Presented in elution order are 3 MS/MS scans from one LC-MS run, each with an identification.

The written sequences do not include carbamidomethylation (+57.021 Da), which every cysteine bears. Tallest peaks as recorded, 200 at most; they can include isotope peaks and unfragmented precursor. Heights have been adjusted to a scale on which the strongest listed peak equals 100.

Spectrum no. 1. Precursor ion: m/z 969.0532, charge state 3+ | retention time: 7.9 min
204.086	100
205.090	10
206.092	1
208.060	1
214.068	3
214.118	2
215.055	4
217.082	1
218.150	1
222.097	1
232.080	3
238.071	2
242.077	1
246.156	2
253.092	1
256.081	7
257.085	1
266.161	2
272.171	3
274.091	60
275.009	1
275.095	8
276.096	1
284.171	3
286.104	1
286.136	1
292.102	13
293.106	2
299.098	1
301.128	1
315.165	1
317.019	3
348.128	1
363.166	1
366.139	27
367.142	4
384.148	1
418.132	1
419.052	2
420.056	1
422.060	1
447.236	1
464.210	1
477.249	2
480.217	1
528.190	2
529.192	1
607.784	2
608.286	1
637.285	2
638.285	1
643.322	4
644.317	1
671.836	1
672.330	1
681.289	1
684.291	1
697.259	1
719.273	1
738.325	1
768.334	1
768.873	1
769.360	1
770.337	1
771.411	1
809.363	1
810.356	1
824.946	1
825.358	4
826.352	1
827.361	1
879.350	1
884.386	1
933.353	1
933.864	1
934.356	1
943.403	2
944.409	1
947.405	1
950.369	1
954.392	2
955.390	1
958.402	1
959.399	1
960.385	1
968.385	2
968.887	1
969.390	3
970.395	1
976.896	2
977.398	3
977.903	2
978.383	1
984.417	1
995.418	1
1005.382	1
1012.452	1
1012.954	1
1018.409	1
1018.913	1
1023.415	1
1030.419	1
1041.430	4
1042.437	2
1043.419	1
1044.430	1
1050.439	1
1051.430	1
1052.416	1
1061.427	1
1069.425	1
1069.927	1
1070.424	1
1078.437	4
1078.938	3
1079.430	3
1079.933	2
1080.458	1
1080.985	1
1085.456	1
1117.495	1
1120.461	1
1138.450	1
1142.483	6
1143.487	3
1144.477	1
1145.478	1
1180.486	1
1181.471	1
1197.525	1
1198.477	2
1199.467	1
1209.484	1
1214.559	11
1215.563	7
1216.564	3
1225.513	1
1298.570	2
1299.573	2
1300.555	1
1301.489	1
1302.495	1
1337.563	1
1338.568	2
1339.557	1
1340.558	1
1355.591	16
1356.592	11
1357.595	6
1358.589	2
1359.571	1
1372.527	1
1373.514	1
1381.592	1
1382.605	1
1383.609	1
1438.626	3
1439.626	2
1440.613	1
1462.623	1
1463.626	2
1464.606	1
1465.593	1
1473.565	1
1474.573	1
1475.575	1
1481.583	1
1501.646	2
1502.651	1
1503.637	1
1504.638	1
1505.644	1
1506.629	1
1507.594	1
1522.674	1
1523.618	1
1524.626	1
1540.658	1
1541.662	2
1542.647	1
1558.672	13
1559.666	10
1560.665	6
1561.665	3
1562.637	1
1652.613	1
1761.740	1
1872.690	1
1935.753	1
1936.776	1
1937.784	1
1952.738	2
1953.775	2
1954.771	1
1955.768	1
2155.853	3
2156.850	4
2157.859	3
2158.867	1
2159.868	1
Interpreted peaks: 204.086 HexNAc oxonium | 205.090 HexNAc oxonium+i | 206.092 HexNAc oxonium+2i | 214.118 b2 | 217.082 internal-SE | 218.150 y2 | 274.091 NeuAc-H2O oxonium | 275.095 NeuAc-H2O oxonium+i | 276.096 NeuAc-H2O oxonium+2i | 292.102 NeuAc oxonium | 293.106 NeuAc oxonium+i | 366.139 HexHexNAc oxonium | 367.142 HexHexNAc oxonium+i | 477.249 y4 | 528.190 Hex2HexNAc oxonium | 529.192 Hex2HexNAc oxonium+i | 637.285 y5 | 638.285 y5+i | 738.325 y6 | 825.358 y7 | 954.392 y8 | 955.390 y8+i | 1041.430 y9 | 1042.437 y9+i | 1142.483 y10 | 1143.487 y10+i | 1355.591 Y0 | 1356.592 Y0+i | 1357.595 Y0+2i | 1358.589 Y0+3i | 1558.672 Y1 | 1559.666 Y1+i | 1560.665 Y1+2i | 1561.665 Y1+3i
Best match: N(HexNAc3Hex4NeuAc1)VTSESTCCVAK at M+1
Probability: 0.90
Modified residues: an N-glycan of composition HexNAc3Hex4NeuAc1 on N1

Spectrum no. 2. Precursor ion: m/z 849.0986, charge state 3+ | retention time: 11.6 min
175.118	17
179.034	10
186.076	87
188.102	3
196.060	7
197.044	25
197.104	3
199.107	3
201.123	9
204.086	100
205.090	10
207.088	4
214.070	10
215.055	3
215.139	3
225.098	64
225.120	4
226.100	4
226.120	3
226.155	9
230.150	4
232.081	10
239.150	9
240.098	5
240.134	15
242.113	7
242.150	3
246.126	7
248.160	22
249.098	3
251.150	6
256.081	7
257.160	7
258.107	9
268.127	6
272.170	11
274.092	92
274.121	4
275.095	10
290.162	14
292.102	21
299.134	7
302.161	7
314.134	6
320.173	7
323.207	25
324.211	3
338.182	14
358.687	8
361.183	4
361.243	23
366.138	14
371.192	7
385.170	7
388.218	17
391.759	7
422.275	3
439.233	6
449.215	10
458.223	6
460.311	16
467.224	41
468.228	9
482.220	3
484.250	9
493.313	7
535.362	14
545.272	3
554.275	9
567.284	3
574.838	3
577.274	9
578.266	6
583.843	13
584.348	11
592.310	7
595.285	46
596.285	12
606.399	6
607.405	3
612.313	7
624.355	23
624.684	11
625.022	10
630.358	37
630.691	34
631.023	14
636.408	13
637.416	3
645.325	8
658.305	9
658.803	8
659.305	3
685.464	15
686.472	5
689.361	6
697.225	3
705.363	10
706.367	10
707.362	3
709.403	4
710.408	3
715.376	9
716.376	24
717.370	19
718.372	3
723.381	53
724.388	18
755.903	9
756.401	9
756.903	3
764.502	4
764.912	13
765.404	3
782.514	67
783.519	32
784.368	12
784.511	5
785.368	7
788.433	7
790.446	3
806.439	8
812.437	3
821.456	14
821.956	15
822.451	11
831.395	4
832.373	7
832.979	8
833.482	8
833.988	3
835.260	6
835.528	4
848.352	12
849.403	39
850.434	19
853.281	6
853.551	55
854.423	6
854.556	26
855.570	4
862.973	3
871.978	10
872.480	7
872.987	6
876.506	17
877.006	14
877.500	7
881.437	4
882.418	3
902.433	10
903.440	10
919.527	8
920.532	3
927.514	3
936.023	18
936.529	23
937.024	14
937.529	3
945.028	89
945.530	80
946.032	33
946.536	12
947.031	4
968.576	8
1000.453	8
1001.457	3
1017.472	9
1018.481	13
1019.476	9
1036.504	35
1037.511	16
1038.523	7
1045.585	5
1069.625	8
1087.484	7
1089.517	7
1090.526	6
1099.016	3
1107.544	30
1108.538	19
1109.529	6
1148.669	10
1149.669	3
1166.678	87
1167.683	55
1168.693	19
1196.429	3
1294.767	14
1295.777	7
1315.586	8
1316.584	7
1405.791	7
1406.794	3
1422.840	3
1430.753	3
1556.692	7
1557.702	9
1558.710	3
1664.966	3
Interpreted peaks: 186.076 HexNAc-H2O oxonium | 199.107 internal-PT | 201.123 internal-SL | 204.086 HexNAc oxonium | 205.090 HexNAc oxonium+i | 215.139 internal-LT | 225.098 b2 | 226.100 b2+i | 226.155 internal-KP | 230.150 y2-18 | 240.098 internal-EQ-18 | 248.160 y2 | 257.160 internal-QK | 258.107 internal-EQ | 274.092 NeuAc-H2O oxonium | 275.095 NeuAc-H2O oxonium+i | 292.102 NeuAc oxonium | 314.134 internal-PTD | 320.173 b3-18 | 323.207 internal-PPK | 324.211 internal-PPK+i | 338.182 b3 | 361.243 y3 | 366.138 HexHexNAc oxonium | 371.192 internal-LEQ | 385.170 internal-PTDA | 391.759 y7^2 | 422.275 internal-PPKV | 439.233 a4 | 449.215 b4-18 | 458.223 internal-SLEQ | 460.311 y4 | 467.224 b4 | 468.228 b4+i | 535.362 internal-PPKVL | 554.275 b10^2 | 577.274 b5-18 | 578.266 b5-17 | 583.843 y11^2 | 584.348 y11^2+i | 595.285 b5 | 596.285 b5+i | 630.358 Y0^3 | 630.691 Y0^3+i | 631.023 Y0^3+2i | 636.408 internal-PPKVLT | 637.416 internal-PPKVLT+i | 685.464 y6 | 686.472 y6+i | 705.363 b6-18 | 706.367 b13-18^2 | 715.376 b13^2 | 723.381 b6 | 724.388 b6+i | 755.903 b14-18^2 | 756.401 b14-18^2+i | 756.903 b14-18^2+2i | 764.912 b14^2 | 782.514 y7 | 783.519 y7+i | 821.456 b15^2 | 821.956 b15^2+i | 822.451 b15^2+2i | 832.979 y15^2 | 833.482 y15^2+i | 833.988 y15^2+2i | 853.551 y8 | 854.556 y8+i | 871.978 b16^2 | 872.480 b16^2+i | 872.987 b16^2+2i | 876.506 y16^2 | 877.006 y16^2+i | 877.500 y16^2+2i | 945.028 Y0^2 | 945.530 Y0^2+i | 946.032 Y0^2+2i | 946.536 Y0^2+3i | 968.576 y9 | 1018.481 b9-18 | 1019.476 b9-18+i | 1036.504 b9 | 1037.511 b9+i | 1038.523 b9+2i | 1069.625 y10 | 1089.517 b10-18 | 1090.526 b10-18+i | 1107.544 b10 | 1108.538 b10+i | 1148.669 y11-18 | 1149.669 y11-18+i | 1166.678 y11 | 1167.683 y11+i | 1168.693 y11+2i | 1294.767 y12 | 1295.777 y12+i | 1405.791 y13-17 | 1406.794 y13-17+i
Best match: HSLEQKPTDAPPKVLTK, carrying O-linked sugar of composition HexNAc1Hex1NeuAc1 (+656.228 Da) at an undetermined site
Probability: 0.90

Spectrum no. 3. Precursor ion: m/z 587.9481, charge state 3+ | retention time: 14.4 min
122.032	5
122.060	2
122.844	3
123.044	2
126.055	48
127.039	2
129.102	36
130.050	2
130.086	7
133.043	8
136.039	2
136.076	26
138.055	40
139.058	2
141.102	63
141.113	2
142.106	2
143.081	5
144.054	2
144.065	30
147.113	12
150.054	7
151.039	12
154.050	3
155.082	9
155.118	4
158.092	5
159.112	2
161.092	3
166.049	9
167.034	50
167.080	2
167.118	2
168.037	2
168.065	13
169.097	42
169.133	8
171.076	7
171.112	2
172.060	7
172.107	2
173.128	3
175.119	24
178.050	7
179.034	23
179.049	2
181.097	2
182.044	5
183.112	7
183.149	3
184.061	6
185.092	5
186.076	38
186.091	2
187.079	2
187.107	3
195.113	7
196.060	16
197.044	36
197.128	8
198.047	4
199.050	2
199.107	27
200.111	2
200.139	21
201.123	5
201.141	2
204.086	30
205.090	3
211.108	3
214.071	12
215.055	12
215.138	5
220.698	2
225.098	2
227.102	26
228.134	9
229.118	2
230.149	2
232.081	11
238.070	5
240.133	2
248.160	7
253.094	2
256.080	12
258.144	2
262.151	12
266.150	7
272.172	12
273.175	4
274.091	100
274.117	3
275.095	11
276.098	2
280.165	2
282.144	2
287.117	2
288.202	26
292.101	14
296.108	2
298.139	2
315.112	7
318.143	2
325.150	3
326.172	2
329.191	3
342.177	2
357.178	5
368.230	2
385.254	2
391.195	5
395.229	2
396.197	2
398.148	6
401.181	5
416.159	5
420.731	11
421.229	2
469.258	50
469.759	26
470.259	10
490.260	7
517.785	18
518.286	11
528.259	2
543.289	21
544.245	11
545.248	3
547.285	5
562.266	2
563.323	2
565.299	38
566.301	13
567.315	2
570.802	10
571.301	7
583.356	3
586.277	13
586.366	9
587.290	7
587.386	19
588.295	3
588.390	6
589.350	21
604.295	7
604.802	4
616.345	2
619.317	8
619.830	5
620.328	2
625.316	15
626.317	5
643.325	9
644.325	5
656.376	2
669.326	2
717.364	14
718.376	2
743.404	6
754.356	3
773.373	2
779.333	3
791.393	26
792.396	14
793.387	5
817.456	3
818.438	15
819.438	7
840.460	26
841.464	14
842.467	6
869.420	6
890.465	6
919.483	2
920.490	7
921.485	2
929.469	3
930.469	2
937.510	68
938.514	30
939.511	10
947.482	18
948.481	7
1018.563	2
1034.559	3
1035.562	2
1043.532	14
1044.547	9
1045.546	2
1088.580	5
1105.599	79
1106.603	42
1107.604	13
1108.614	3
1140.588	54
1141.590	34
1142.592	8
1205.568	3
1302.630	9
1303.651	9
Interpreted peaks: 138.055 HexNAc fragment oxonium | 139.058 HexNAc fragment oxonium+i | 141.102 a2 | 142.106 a2+i | 144.065 HexNAc fragment oxonium | 158.092 y1-17 | 167.080 internal-PS-18 | 167.118 internal-PP-28 | 168.065 HexNAc-2H2O oxonium | 169.097 b2 | 173.128 internal-SL-28 | 175.119 y1 | 183.112 internal-SL-18 | 185.092 internal-PS | 186.076 HexNAc-H2O oxonium | 187.079 HexNAc-H2O oxonium+i | 195.113 internal-PP | 201.123 internal-SL | 204.086 HexNAc oxonium | 205.090 HexNAc oxonium+i | 262.151 y2 | 266.150 b3 | 274.091 NeuAc-H2O oxonium | 275.095 NeuAc-H2O oxonium+i | 276.098 NeuAc-H2O oxonium+2i | 282.144 internal-PPS | 292.101 NeuAc oxonium | 395.229 internal-PPSL | 420.731 y8^2 | 421.229 y8^2+i | 469.258 y9^2 | 469.759 y9^2+i | 470.259 y9^2+2i | 517.785 y10^2 | 518.286 y10^2+i | 543.289 y5 | 743.404 y7 | 840.460 y8 | 841.464 y8+i | 842.467 y8+2i | 920.490 y9-17 | 921.485 y9-17+i | 937.510 y9 | 938.514 y9+i | 939.511 y9+2i | 1034.559 y10 | 1035.562 y10+i | 1105.599 Y0 | 1106.603 Y0+i | 1107.604 Y0+2i | 1108.614 Y0+3i
Best match: APPPSLPSPSR and O-linked sugar of composition HexNAc1Hex1NeuAc1 (+656.228 Da), position not fixed by the fragments
Probability: 0.90

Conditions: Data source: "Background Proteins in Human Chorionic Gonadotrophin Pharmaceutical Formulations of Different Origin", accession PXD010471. Species of origin: Homo sapiens. Peptides were produced with trypsin as the protease. Instrument: Q Exactive; fragmentation: HCD.